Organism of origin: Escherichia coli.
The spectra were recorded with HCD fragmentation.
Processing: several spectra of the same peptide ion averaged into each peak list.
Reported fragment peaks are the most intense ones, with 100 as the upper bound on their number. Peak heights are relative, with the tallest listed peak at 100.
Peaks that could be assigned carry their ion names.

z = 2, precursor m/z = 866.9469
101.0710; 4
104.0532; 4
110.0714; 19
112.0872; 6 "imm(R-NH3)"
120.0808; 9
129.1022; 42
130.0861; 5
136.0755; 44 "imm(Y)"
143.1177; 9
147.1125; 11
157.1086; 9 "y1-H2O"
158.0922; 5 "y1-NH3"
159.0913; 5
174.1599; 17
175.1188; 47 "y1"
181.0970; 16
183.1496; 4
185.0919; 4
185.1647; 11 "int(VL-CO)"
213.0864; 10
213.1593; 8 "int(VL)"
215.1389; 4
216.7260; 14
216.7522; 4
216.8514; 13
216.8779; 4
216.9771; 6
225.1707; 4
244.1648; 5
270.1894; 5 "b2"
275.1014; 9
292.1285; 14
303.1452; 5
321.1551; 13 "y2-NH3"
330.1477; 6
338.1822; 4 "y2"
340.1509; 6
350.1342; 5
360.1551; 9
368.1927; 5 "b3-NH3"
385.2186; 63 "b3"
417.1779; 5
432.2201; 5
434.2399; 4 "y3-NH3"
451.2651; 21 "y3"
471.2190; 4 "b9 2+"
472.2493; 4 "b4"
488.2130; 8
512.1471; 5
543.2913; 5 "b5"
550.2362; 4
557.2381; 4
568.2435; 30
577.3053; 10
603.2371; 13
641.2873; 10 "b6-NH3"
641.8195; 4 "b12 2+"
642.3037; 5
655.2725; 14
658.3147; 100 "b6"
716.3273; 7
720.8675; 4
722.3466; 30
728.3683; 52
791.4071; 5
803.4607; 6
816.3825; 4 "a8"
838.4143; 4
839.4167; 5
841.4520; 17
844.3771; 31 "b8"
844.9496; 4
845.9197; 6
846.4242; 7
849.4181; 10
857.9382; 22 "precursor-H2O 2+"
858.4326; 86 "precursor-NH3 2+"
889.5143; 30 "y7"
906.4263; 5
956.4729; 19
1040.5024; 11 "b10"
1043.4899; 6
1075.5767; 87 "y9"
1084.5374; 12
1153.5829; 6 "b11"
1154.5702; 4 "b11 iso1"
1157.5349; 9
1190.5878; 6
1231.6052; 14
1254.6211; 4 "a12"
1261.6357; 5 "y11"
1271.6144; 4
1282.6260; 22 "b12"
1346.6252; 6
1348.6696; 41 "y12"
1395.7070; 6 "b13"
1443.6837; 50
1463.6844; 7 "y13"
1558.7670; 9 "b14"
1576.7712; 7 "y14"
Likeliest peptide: RIDSADGEPVLEIYR
Probability correct: 0.99
PTMs: none
Matched intensity: 53%
Backbone bonds with an ion: 13 of 14
Order not shown by the fragments: G7-E8